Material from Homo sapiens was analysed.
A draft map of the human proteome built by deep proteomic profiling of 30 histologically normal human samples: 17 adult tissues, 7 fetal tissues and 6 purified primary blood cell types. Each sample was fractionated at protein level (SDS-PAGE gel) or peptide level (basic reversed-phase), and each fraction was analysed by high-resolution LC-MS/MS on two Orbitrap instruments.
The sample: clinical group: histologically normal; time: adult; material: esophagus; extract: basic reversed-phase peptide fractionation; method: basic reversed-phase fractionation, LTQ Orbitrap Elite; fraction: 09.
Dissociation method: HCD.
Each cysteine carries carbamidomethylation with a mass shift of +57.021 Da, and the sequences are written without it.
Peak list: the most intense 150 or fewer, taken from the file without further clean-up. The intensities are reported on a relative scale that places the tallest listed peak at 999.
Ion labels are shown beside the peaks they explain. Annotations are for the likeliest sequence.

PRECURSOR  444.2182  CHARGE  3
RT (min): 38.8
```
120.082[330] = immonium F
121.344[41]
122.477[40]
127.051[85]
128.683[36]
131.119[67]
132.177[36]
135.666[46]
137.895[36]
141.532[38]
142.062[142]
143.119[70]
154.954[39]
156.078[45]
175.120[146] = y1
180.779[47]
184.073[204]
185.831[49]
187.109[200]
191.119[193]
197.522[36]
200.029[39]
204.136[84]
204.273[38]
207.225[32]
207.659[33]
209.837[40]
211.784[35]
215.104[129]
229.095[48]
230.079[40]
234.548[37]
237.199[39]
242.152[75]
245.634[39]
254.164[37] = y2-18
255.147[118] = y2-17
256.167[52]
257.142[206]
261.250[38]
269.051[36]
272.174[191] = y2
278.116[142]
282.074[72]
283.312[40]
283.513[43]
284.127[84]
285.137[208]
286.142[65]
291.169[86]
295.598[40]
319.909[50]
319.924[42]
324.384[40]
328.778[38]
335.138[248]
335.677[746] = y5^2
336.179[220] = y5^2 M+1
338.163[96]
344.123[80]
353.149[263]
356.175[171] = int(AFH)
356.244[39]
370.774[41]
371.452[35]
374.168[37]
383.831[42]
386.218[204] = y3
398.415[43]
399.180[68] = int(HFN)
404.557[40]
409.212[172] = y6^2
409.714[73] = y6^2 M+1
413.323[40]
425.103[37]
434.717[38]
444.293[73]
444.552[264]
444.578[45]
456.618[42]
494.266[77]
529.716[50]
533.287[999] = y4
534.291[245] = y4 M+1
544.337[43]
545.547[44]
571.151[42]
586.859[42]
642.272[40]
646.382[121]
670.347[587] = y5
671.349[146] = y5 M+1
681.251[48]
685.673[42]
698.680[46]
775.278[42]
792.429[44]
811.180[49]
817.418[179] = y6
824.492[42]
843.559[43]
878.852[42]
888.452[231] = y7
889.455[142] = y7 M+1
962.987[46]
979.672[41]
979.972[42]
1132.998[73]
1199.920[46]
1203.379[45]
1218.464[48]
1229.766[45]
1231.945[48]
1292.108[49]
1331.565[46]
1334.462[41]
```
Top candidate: (carb)-GNDIAFHFNPR
How sure: 0.90
Mods: carbamylation on the N-terminus; Calculated monoisotopic mass: 1329.6214 Da; Explained intensity: 44%; Precursor neutral mass: 1329.633 Da; Order taken from the database: G1-I4